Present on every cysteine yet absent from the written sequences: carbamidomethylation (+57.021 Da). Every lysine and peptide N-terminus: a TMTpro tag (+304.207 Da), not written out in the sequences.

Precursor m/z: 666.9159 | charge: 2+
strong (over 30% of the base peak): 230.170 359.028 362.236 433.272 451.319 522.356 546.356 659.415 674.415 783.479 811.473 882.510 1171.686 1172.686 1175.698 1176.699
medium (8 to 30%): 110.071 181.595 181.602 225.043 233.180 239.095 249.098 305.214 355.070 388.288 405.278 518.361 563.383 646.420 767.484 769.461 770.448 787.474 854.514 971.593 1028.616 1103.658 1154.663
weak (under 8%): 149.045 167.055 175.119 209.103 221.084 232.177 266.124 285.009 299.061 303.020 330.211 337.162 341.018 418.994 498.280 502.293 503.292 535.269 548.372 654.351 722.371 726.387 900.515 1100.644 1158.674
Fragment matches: 451.319 (y1 +K), 522.356 (y2 +A), 659.415 (y3 +H), 787.474 (y4 +Q), 971.593 (y6 +AL), 362.236 (b1 +G), 433.272 (b2 +A), 546.356 (b3 +L), 674.415 (b4 +Q), 811.473 (b5 +H), 882.510 (b6 +A), 769.461 (y4-H2O), 770.448 (y4-NH3), 405.278 (a2), 518.361 (a3), 646.420 (a4), 783.479 (a5), 854.514 (a6), 209.103 (int(HA)), 266.124 (int(QH)), 337.162 (int(QHA)), 110.071 (immonium H), 305.214 (tag ion)
Likeliest peptide: GALQHAK
Estimated confidence: 0.99
Calculated mass: 1331.8171 Da
Cleavages seen: 6 of 6
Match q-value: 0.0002
Protein match: Cystathionine gamma-lyase (Cth, Q8VCN5)
Order not fixed by the main ion series: none

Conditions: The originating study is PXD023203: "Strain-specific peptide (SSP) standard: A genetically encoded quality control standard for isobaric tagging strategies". Sampled organism(s): Mus musculus. Experimental condition: material: liver; mixed channels: liver from 8 mouse strains (129S1/SvImJ, A/J, C57BL/6J, CAST/EiJ, NOD/ShiLtJ, NZO/HlLtJ, PWK/PhJ, WSB/EiJ). Digestion of the proteins employed trypsin. How were the spectra acquired? On Orbitrap Eclipse, using HCD.